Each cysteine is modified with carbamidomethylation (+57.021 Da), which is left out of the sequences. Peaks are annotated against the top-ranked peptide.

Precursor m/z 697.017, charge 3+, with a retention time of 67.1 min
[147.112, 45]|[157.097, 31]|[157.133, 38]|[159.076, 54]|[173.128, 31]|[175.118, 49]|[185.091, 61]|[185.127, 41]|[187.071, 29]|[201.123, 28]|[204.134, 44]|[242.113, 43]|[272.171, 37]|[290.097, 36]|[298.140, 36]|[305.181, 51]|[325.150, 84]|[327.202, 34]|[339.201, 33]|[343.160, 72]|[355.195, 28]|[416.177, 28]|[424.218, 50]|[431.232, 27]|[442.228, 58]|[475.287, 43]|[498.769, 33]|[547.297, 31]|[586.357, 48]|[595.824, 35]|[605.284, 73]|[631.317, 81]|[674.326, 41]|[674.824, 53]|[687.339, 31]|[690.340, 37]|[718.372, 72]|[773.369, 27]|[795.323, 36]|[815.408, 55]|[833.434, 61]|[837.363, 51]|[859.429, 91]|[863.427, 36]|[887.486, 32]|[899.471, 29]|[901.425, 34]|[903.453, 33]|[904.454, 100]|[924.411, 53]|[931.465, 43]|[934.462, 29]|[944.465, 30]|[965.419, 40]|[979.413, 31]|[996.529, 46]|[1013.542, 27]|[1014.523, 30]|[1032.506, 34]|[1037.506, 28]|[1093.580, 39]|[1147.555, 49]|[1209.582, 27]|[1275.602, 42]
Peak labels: y1 +K (147.112) | y2 +G (204.134) | y3 +T (305.181) | y5 +GL (475.287) | y8 +TQE (833.434) | y11 +GEQ (1147.555) | y17^2+ (815.408) | b2 +SA (159.076) | y4-17^2+ (201.123) | y9-17 (944.465) | b3-18 (242.113) | b4-18 (343.160) | b5-18 (442.228) | int. PSGL (355.195) | int. GEQT (416.177)
Sequence: SATTVPSGLGAGEQTQEGLTGK, 90%
Mods: none; Calculated mass: 2088.0335 Da; Matched intensity: 25%; Bond coverage: 8 of 21; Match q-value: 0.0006; Species: Mus musculus; Measured neutral mass: 2088.029 Da; Order not fixed by the main ion series: S1-A2, T3-V5, P6-A11, G12-Q14, T15-E17, G18-L19

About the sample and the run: The sample analysed here came from Mus musculus. Sample conditions: material: whole brain; genotype: wild type (Grb2 fl/fl control). Proteolysis: trypsin. Fragmentation by HCD; spectra measured on Q Exactive Plus.